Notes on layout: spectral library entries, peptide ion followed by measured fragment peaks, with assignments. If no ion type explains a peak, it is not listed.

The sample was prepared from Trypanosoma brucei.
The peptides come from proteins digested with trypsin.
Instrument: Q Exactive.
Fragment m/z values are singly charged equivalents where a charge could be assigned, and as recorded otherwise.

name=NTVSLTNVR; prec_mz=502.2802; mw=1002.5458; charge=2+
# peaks
112.087 | 2 [immonium R-NH3]
158.093 | 3 [y1-NH3]
159.113 | 4 [internal-VS-CO]
173.129 | 14 [internal-TV-CO]
175.120 | 18 [y1]
183.113 | 4 [internal-TV-H2O]
187.108 | 7 [internal-VS]
188.103 | 21 [a2]
198.088 | 17 [b2-H2O]
201.124 | 6 [internal-TV]
215.140 | 2 [internal-LT]
216.098 | 22 [b2]
274.188 | 2 [y2]
297.156 | 11 [b3-H2O]
315.166 | 4 [b3]
371.204 | 2 [y3-NH3]
384.187 | 1 [b4-H2O]
388.231 | 4 [y3]
472.251 | 2 [y4-NH3]
489.279 | 19 [y4]
493.277 | 1 [precursor-H2O²⁺]
602.364 | 15 [y5]
671.387 | 3 [y6-H2O]
689.395 | 100 [y6]
770.446 | 2 [y7-H2O]
788.463 | 56 [y7]
Posterior probability: 99%